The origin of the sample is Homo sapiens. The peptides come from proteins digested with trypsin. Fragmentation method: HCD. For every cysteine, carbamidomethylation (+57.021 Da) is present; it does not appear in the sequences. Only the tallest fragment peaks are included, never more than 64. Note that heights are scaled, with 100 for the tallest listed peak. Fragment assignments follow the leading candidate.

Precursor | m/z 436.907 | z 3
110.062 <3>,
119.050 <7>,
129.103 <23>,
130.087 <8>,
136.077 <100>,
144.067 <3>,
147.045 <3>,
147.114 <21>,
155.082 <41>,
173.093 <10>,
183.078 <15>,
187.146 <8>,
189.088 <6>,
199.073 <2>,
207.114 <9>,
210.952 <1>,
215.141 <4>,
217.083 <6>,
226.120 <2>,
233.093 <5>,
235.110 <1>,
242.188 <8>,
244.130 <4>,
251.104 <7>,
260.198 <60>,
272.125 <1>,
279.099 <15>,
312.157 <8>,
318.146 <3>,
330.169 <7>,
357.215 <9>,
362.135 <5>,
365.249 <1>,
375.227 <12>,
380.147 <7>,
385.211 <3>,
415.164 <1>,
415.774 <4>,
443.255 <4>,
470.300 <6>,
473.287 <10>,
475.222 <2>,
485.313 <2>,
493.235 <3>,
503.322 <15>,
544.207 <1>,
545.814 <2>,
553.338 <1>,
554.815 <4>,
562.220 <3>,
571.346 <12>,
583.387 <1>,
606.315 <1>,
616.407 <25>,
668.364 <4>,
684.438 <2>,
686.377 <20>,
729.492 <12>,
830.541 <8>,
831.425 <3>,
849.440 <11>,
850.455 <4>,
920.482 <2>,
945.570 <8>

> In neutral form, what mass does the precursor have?
By the relation M = (m/z − 1.00728) × 3, M is 1307.699 Da.

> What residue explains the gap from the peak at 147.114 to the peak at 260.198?
A residue mass of 113.084, that of leucine or isoleucine (L/I), matches the observed gap of 113.084.

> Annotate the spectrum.
147.114 y1; 260.198 y2; 375.227 y3; 503.322 y4; 616.407 y5; 729.492 y6; 365.249 y6++; 830.541 y7; 415.774 y7++; 945.570 y8; 473.287 y8++; 554.815 y9++; 129.103 y1-H2O; 130.087 y1-NH3; 242.188 y2-H2O; 357.215 y3-H2O; 485.313 y4-H2O; 545.814 y9-H2O++; 183.078 b2-H2O; 562.220 b5-H2O; 173.093 a2; 187.146 int TL-CO; 189.088 int DT-CO; 199.073 int DT-H2O; 207.114 int AY-CO; 215.141 int TL; 217.083 int DT; 235.110 int AY; 244.130 int KD; 251.104 int YD-CO; 279.099 int YD; 312.157 int DTL-H2O; 330.169 int DTL; 362.135 int YDT-H2O; 380.147 int YDT; 443.255 int DTLI; 470.300 int LIKD; 493.235 int YDTL; 136.077 Imm-Y

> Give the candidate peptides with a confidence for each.
EAYDTLIKDLK
Confidence: high

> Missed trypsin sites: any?
Count: 1. Location: after K8.

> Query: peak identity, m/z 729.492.
You are looking at y6 at m/z 729.492, which corresponds to the last 6 residues (LIKDLK), charge 1+.

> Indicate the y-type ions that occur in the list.
y1, y2, y3, y4, y5, y6, y7, y8 and y9.

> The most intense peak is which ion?
The peak at m/z 136.077 is the ion Imm-Y, which here means the immonium ion of tyrosine.